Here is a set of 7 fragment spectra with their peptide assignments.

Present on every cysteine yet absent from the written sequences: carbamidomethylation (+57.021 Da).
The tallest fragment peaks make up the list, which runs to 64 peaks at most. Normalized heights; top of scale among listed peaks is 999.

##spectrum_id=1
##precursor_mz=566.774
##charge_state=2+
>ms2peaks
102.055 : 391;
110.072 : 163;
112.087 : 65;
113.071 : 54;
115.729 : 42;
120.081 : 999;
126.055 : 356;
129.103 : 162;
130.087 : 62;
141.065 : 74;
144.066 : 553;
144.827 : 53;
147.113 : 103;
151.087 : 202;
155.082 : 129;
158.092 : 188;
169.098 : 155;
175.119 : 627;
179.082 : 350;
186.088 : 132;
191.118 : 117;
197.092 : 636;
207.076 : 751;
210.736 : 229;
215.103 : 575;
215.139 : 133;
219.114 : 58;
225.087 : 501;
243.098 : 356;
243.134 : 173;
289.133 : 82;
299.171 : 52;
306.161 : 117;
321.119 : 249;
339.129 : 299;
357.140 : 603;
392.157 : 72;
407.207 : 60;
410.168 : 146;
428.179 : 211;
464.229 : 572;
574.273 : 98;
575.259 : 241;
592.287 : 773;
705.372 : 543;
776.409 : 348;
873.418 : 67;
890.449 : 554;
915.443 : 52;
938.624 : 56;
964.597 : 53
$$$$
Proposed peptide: [Acetyl]-EANALQGTMR (0.85); alternatively anything else (0.15)
Peak identities: y1 175.119 | y2 306.161 | y3 407.207 | y4 464.229 | y5 592.287 | y6 705.372 | y7 776.409 | y8 890.449 | b2 243.098 | b3 357.140 | b4 428.179 | y1-NH3 158.092 | y2-NH3 289.133 | y5-H2O 574.273 | y5-NH3 575.259 | y8-NH3 873.418 | b2-H2O 225.087 | b3-H2O 339.129 | b4-H2O 410.168 | a1 144.066 | a2 215.103 | int AN 186.088 | int NAL 299.171 | imm. E 102.055 | imm. R-NH3 112.087

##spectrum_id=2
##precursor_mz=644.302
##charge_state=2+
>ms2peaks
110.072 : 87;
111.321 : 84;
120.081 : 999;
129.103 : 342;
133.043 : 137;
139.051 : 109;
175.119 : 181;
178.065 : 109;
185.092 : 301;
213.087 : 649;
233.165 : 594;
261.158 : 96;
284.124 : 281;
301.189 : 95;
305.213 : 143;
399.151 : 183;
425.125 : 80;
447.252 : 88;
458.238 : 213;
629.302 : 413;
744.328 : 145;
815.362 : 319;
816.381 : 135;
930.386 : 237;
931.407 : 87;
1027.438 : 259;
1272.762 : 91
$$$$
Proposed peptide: FIPDAN[Deamidated]GNPGER (0.99)
Peak identities: y1 175.119 | y4 458.238 | y6 629.302 | y7 744.328 | y8 815.362 | y9 930.386 | y10 1027.438 | b2 261.158 | a2 233.165 | int PD-CO 185.092 | int PD 213.087 | int PDA 284.124 | int PDAN[Deamidated] 399.151 | imm. F 120.081

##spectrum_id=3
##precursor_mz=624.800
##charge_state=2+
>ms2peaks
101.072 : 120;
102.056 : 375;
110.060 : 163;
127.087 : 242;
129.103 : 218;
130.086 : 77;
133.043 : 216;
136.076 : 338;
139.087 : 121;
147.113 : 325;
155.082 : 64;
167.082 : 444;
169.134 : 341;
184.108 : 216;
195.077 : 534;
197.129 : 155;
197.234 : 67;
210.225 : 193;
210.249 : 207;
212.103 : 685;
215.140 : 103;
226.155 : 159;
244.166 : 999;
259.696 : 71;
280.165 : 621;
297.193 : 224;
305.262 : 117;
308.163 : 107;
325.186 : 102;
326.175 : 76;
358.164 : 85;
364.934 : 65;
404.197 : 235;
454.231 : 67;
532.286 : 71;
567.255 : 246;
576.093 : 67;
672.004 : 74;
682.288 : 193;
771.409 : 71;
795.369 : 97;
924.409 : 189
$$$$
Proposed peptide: [Delta:H(2)C(2)]-QGIEIDYCPK (0.90)
Peak identities: y1 147.113 | y2 244.166 | y3 404.197 | y4 567.255 | y5 682.288 | y6 795.369 | y7 924.409 | b1 155.082 | b2 212.103 | b3 325.186 | b4 454.231 | y1-H2O 129.103 | y1-NH3 130.086 | y2-H2O 226.155 | b2-NH3 195.077 | b3-NH3 308.163 | a1 127.087 | a2 184.108 | a3 297.193 | int EID 358.164 | imm. Q 101.072 | imm. E 102.056 | imm. C(cam) 133.043 | imm. Y 136.076

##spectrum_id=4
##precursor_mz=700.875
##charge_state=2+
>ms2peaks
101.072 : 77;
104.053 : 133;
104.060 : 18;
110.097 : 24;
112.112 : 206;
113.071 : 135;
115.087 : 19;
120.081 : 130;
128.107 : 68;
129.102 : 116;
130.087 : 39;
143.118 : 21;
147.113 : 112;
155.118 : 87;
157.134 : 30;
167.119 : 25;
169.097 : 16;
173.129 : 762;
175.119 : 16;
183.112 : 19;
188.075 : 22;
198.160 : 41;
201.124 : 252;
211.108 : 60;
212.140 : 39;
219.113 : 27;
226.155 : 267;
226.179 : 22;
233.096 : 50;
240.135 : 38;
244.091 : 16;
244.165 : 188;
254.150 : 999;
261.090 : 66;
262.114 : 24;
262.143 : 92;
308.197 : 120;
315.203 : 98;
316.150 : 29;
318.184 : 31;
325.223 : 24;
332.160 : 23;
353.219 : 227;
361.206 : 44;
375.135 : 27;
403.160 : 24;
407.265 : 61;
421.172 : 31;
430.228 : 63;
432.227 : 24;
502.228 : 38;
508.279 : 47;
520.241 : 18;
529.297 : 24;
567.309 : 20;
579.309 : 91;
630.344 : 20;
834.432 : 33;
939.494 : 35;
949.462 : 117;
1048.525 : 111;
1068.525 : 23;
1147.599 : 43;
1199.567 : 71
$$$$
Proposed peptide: [Delta:H(2)C(2)]-INVVDGFTVDAPK (0.90)
Peak identities: y1 147.113 | y2 244.165 | y3 315.203 | y4 430.228 | y5 529.297 | y6 630.344 | y8 834.432 | y9 949.462 | y10 1048.525 | y11 1147.599 | b2 254.150 | b3 353.219 | b5 567.309 | y1-H2O 129.102 | y1-NH3 130.087 | b10-H2O 1068.525 | a1 112.112 | a2 226.155 | a3 325.223 | int AP 169.097 | int TV-CO 173.129 | int TV-H2O 183.112 | int TV 201.124 | int TVD 316.150 | int DGFT 421.172 | imm. F 120.081

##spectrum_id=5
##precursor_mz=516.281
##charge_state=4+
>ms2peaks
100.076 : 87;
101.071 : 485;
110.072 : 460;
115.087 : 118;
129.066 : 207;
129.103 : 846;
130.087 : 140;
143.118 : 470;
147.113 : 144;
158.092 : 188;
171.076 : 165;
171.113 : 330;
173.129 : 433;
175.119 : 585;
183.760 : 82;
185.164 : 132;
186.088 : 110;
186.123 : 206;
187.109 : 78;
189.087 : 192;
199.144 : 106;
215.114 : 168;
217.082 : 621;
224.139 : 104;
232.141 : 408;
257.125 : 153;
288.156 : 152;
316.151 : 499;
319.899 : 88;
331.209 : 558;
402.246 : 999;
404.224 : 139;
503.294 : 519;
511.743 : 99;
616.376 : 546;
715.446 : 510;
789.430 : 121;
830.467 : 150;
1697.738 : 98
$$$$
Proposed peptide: AGQGKPELVHTLN[Deamidated]GSGLAVGR (0.90)
Peak identities: y1 175.119 | y2 232.141 | y3 331.209 | y4 402.246 | b2 129.066 | b3 257.125 | y1-NH3 158.092 | y2-NH3 215.114 | a2 101.071 | imm. H 110.072

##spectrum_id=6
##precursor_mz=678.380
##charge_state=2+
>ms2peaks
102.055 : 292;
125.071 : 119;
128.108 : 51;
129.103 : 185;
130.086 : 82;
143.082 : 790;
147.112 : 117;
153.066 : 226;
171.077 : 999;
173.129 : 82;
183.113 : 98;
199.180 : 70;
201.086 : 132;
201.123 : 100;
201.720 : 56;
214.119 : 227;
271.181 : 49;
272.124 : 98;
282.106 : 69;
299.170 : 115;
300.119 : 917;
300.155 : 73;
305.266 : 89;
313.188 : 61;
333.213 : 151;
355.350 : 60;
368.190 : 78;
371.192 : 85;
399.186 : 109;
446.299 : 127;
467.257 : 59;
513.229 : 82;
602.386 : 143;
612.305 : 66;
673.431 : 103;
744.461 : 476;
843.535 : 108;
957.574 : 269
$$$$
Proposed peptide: [Acetyl]-GAEVNVAAGVLSVK (0.85); alternatively anything else (0.15)
Peak identities: y1 147.112 | y3 333.213 | y4 446.299 | y6 602.386 | y7 673.431 | y8 744.461 | y9 843.535 | y10 957.574 | b2 171.077 | b3 300.119 | b4 399.186 | b5 513.229 | b6 612.305 | y1-H2O 129.103 | y1-NH3 130.086 | b2-H2O 153.066 | b3-H2O 282.106 | a2 143.082 | a3 272.124 | a4 371.192 | int LS-CO 173.129 | int LS-H2O 183.113 | int AE 201.086 | int LS 201.123 | int VN 214.119 | int VAAG 299.170 | int AEV 300.155 | int VNV 313.188 | imm. E 102.055

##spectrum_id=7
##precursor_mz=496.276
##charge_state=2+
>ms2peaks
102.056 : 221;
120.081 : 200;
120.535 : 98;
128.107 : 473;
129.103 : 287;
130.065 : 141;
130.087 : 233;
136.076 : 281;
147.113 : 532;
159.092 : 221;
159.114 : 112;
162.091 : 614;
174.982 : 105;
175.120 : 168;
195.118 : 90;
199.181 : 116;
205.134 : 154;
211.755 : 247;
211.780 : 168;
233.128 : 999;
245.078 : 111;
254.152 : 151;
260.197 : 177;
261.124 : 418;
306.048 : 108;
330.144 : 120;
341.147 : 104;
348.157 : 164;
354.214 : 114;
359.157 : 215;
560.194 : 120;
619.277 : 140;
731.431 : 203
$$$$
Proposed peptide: [Delta:H(2)C(2)]-YASVGDIIK (0.85); alternatively anything else (0.15)
Peak identities: y1 147.113 | y2 260.197 | y7 731.431 | b2 261.124 | b3 348.157 | b6 619.277 | y1-H2O 129.103 | y1-NH3 130.087 | b3-H2O 330.144 | a1 162.091 | a2 233.128 | int SVGD 359.157 | imm. Y 136.076

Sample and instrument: Sample from Cupriavidus necator H16. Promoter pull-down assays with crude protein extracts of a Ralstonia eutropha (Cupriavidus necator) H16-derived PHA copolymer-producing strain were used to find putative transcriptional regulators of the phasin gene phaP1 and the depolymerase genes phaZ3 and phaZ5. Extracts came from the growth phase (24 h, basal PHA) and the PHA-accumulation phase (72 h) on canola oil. The proteins were cleaved with trypsin. Instrument | Q Exactive HF. Multiply charged fragments may be listed at their singly charged m/z, since the data were charge-deconvoluted.